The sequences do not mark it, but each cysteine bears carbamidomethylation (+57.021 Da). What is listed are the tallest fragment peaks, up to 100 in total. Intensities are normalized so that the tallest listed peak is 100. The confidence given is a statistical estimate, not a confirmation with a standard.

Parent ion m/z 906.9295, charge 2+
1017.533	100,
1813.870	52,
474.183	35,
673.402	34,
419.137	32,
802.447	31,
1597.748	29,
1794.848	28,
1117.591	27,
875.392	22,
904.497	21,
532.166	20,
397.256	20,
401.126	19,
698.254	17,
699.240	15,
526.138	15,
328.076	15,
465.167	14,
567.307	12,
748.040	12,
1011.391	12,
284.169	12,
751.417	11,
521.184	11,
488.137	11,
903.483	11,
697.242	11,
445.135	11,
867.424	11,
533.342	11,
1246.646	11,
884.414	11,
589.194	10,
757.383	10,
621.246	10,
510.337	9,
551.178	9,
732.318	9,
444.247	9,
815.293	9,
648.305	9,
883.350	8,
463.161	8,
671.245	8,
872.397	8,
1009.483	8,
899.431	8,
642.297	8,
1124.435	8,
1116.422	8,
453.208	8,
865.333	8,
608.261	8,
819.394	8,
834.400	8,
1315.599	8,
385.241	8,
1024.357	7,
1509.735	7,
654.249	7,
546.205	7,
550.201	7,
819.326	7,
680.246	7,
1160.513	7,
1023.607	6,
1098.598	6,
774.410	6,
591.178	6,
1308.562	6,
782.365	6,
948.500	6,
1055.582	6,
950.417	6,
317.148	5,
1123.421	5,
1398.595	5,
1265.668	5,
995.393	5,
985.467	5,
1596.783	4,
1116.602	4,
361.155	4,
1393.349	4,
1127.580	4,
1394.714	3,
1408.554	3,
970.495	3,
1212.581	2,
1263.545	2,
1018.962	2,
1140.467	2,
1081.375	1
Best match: TDSDMFVNTEYLIHK
Chance of being right: 99%
Modifications: none; Formula: C80H121N19O27S; Calculated monoisotopic mass: 1811.8400 Da; Precursor error: +2.5 ppm; Share of listed intensity explained: 33%; Bond coverage: 11 of 14; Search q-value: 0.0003; Protein match: Beta-1,3-galactosyltransferase 2 (B3galt2, O54905); Residues: 251-265; Organism: Mus musculus; Measured neutral mass: 1811.844 Da
Peak annotations:
mz,ion
284.169,y2
397.256,y3
401.126,b4-H2O
419.137,b4
510.337,y4
532.166,b5-H2O
673.402,y5
697.242,b6
802.447,y6
903.483,y7
1011.391,b9
1017.533,y8
1098.598,y9-H2O
1116.602,y9
1123.421,b10-NH3
1140.467,b10
1246.646,y10-NH3
1394.714,y11
1398.595,b12-H2O
1509.735,y12
1596.783,y13

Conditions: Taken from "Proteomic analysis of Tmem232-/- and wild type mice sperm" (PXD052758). The material is from Mus musculus. The sample: material: sperm from caudal epididymis; time: 8 weeks old; multiplexed genotypes: Tmem232 knockout and wild type. Proteins were digested with trypsin. The instrument used was timsTOF Pro. The software merged each recognised isotope cluster into one peak at charge 1.